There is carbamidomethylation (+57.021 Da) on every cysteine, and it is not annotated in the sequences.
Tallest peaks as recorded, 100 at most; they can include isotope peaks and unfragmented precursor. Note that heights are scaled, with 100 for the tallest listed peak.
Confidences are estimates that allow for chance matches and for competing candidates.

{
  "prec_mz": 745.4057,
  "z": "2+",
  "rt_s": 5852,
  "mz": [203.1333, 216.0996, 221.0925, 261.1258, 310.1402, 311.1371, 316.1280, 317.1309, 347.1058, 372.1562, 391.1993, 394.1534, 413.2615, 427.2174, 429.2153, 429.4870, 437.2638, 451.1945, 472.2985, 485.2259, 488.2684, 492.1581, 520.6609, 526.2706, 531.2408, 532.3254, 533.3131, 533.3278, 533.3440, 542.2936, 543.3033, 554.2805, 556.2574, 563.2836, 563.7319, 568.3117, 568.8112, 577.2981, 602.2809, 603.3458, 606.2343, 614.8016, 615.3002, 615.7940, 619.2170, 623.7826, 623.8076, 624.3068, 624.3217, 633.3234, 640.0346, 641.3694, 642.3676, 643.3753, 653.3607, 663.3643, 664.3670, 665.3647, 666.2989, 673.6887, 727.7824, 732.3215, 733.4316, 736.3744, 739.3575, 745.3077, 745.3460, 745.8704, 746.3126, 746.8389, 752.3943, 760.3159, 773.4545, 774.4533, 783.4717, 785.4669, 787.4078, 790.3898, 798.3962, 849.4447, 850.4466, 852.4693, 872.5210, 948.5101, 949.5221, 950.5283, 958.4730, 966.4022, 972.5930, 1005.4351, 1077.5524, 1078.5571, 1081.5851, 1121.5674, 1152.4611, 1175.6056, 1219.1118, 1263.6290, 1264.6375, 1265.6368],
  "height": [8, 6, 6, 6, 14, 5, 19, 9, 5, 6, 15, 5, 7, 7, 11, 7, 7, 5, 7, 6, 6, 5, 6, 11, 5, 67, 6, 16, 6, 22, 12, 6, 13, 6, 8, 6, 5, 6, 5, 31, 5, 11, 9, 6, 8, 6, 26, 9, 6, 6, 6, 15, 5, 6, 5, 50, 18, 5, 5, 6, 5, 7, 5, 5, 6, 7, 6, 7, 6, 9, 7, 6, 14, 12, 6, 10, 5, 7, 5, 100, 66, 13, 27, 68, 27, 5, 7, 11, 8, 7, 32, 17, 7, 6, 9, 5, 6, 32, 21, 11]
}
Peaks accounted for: 532.3254 [y4], 663.3643 [y5 +M], 849.4447 [y6 +W], 948.5101 [y7 +V], 1077.5524 [y8 +E], 1263.6290 [y9 +W], 413.2615 [b3 +LLW], 542.2936 [b4 +E], 641.3694 [b5 +V], 958.4730 [b7 +WM], 623.8076 [y9-NH3^2], 316.1280 [int(WE)], 429.2153 [int(LWE)], 317.1309 [int(WE) isotope], 533.3278 [y4 isotope], 624.3068 [y9-NH3^2 isotope], 642.3676 [b5 isotope], 664.3670 [y5 isotope], 665.3647 [y5 2nd isotope], 850.4466 [y6 isotope], 1078.5571 [y8 isotope], 1264.6375 [y9 isotope], 1265.6368 [y9 2nd isotope]
Candidate sequences:
  LLWEVWMPFVR(+14.02) (probable)
Mods: methylation on R11 | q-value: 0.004 | Measured neutral mass: 1488.797 Da

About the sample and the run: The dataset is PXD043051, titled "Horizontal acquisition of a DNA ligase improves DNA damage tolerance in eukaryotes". The sample originates from Adineta vaga. Experimental condition: material: whole animal soluble protein extract. Enzyme used for proteolysis: trypsin. These spectra were measured on timsTOF Pro.